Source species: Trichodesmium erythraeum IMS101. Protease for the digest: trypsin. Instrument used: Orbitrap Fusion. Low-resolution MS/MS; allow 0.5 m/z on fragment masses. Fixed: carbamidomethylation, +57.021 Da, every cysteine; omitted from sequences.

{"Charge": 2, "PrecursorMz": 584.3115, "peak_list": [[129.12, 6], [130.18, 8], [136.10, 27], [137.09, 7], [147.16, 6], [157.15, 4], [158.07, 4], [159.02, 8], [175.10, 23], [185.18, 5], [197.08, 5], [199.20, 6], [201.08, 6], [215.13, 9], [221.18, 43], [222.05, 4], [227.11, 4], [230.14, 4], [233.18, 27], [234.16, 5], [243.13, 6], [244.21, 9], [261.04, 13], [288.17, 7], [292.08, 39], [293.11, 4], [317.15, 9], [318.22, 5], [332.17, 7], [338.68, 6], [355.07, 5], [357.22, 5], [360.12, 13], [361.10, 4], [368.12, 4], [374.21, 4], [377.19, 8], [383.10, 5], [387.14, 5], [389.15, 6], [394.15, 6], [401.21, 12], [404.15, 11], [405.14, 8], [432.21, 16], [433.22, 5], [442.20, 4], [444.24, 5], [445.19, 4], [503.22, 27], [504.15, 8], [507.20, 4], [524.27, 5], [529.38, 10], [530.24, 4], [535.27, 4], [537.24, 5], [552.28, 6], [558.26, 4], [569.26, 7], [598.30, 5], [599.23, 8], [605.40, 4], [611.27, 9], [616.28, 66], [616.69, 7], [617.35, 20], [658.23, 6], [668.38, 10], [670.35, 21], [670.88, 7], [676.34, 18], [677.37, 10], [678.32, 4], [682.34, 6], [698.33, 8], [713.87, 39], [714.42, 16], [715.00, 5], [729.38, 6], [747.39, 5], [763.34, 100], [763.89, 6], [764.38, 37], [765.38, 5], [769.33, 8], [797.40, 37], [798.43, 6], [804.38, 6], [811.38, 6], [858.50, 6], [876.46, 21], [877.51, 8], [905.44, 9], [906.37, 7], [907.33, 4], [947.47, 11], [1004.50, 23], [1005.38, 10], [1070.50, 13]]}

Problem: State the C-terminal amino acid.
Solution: That is arginine (R).

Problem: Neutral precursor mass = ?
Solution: That works out to 1166.608 Da: (m/z − 1.00728) × 2.

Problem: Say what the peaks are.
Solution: y(6) = 763.34; y(5) = 616.28; b(2) = 221.18; b(3) = 292.08; y(4) = 503.22; y(9) = 1004.50; y(1) = 175.10; y(7) = 876.46; y(3) = 404.15; y(8) = 947.47; y(9) 13C = 1005.38; a(4) = 377.19; y(4) 13C = 504.15; y(7) 13C = 877.51; y(5)-NH3 = 599.23; y(7)-H2O = 858.50; b(5) = 552.28; y(5)-H2O = 598.30; a(5) = 524.27; y(1)-H2O = 157.15

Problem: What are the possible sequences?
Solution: YGALFIVNDR
Conf.: 99%
Alternatives: -

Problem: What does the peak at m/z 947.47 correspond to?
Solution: The peak at m/z 947.47 is the ion y(8), which here means the last 8 residues (ALFIVNDR), charge 1+.

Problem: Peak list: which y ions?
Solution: y1, y3, y4, y5, y6, y7, y8 and y9.

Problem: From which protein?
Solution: Thiamine-phosphate synthase (thiE, Q111P4), residues 202 to 211.

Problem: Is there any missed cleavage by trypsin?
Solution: No.